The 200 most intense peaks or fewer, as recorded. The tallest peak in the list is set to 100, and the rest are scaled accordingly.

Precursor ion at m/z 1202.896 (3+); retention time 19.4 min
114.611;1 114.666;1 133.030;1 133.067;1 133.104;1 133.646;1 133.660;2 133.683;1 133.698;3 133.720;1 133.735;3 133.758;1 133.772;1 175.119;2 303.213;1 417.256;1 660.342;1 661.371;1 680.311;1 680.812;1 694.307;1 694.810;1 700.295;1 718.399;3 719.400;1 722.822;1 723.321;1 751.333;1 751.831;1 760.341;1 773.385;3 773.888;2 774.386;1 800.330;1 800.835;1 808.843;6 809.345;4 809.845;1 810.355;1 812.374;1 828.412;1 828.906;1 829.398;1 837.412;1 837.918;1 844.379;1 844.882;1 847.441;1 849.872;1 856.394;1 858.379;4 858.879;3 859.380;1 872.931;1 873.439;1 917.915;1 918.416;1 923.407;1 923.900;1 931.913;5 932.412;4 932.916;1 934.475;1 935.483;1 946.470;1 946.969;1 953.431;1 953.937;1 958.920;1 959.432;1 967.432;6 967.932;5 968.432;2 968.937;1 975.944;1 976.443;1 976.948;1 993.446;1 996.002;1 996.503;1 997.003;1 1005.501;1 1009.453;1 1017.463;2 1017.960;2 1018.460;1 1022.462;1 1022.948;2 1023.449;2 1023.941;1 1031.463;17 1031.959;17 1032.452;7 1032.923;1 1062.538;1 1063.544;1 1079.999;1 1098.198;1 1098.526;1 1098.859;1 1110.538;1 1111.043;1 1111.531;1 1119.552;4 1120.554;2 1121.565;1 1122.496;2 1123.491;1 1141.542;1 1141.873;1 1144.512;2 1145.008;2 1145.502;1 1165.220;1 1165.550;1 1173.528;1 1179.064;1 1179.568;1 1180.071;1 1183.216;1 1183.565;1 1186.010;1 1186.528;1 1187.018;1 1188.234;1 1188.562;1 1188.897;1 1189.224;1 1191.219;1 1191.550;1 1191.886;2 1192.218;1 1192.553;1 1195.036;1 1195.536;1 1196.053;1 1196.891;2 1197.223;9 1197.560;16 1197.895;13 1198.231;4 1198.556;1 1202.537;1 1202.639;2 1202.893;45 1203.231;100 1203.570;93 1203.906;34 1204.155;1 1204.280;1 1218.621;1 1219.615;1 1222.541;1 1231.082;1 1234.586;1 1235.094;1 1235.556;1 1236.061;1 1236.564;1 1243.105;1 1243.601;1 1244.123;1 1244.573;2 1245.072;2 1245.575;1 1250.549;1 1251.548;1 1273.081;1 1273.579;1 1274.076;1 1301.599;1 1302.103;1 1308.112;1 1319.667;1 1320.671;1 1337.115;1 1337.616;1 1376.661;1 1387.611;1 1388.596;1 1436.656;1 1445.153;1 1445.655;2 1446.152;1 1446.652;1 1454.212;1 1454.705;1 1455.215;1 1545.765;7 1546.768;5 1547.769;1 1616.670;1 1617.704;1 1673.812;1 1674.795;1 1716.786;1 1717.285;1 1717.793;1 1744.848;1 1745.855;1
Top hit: NAEQQERHEQHGGDVFAQPETVGGASEGPFNKR, probability 0.99
Formula: C151H228N50O54 | Monoisotopic mass: 3605.6632 Da | Matched intensity: 90% | Source protein: Uncharacterized protein (Amuc_1129, B2UR70) | Taxon: Akkermansia muciniphila | Measured neutral mass: 3605.666 Da | Residues the ladder does not order: N1-E6, P29-F30
Matched peaks: 1203.231: precursor+++ iso1 | 1203.570: precursor+++ iso2 | 1202.893: precursor+++ | 1203.906: precursor+++ iso3 | 1031.959: b18++ iso1 | 1031.463: b18++ | 1197.560: precursor-NH3+++ iso1 | 1197.895: precursor-NH3+++ iso2 | 1197.223: precursor-NH3+++ | 1032.452: b18++ iso2 | 1545.765: y15 | 808.843: b14++ | 967.432: b17++ | 967.932: b17++ iso1 | 1546.768: y15 iso1 | 931.913: b16++ | 1198.231: precursor-NH3+++ iso3 | 809.345: b14++ iso1 | 1119.552: y11 | 858.379: b15++ | 932.412: b16++ iso1 | 773.385: y15++ | 718.399: y6 | 858.879: b15++ iso1 | 175.119: y1 | 1245.072: b22++ iso1 | 1120.554: y11 iso1 | 773.888: y15++ iso1 | 1145.008: b20++ iso1 | 1196.891: precursor-H2O+++ | 968.432: b17++ iso2 | 1022.948: b18-NH3++ | 1244.573: b22++ | 1023.449: b18-NH3++ iso1 | 1445.655: b27++ iso1 | 1144.512: b20++ | 1122.496: b9 | 932.916: b16++ iso2 | 996.503: y19++ iso1 | 1179.568: y23++ iso1 | 1547.769: y15 iso2 | 1245.575: b22++ iso2 | 1250.549: b10 | 1236.061: b22-H2O++ iso1 | 996.002: y19++ | 694.307: b11++ | 809.845: b14++ iso2 | 1319.667: y13 | 1218.621: y12 | 1186.528: b21-NH3++ | 934.475: y8 | 1446.152: b27++ iso2 | 1062.538: y10 | 1195.536: b21++ iso1 | 1235.556: b22-H2O++ | 694.810: b11++ iso1 | 1387.611: b11 | 1445.153: b27++ | 719.400: y6 iso1 | 1717.793: b32++ iso2 | 1337.616: b25++ iso1 | 1179.064: y23++ | 1111.043: y22++ iso1 | 859.380: b15++ iso2 | 1110.538: y22++ | 828.906: y16-NH3++ | 1145.502: b20++ iso2 | 1717.285: b32++ iso1 | 1273.579: b23++ iso1 | 1320.671: y13 iso1 | 1123.491: b9 iso1 | 997.003: y19++ iso2 | 1454.705: y27++ iso1 | 1673.812: y16 | 722.822: b12++ | 800.330: b14-NH3++ | 837.412: y16++ | 1195.036: b21++ | 993.446: b8 | 1236.564: b22-H2O++ iso2 | 856.394: b7 | 1744.848: y17 | 923.407: b16-NH3++ | 958.920: b17-NH3++ | 774.386: y15++ iso2 | 1243.601: y24++ iso1 | 1219.615: y12 iso1 | 1251.548: b10 iso1 | 1234.586: y24-NH3++ | 1180.071: y23++ iso2 | 828.412: y16-H2O++ | 946.470: y18++ | 1186.010: b21-H2O++ | 1121.565: y11 iso2 | 1022.462: b18-H2O++ | 1745.855: y17 iso1 | 1273.081: b23++ | 1063.544: y10 iso1 | 661.371: y5 | 849.872: b15-NH3++ | 1337.115: b25++ | 1235.094: y24-NH3++ iso1 | 1455.215: y27++ iso2 | 935.483: y8 iso1 | 1446.652: b27++ iso3 | 837.918: y16++ iso1 | 1616.670: b14 | 1716.786: b32++ | 751.831: b13++ iso1 | 946.969: y18++ iso1 | 1243.105: y24++ | 847.441: y7 | 968.937: b17++ iso3 | 1274.076: b23++ iso2 | 872.931: y17++ | 923.900: b16-NH3++ iso1 | 1005.501: y9 | 303.213: y2 | 751.333: b13++ | 723.321: b12++ iso1 | 1079.999: b19++ | 700.295: b6 | 1302.103: b24++ iso1 | 800.835: b14-NH3++ iso1 | 1301.599: b24++ | 1454.212: y27++ | 660.342: y13++ | 873.439: y17++ iso1 | 1436.656: b27-NH3++ | 417.256: y3

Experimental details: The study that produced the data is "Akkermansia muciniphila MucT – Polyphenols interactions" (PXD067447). Sample origin: Akkermansia muciniphila ATCC BAA-835. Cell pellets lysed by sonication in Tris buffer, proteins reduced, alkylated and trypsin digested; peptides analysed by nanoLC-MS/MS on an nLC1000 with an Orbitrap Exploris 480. Conditions of this sample: strain: MucT (ATCC BAA-835); material: cells; medium: basal medium; treatment: vehicle control; time: 21 h. enzyme=trypsin. Precursors were fragmented using HCD; instrument: Orbitrap Exploris 480.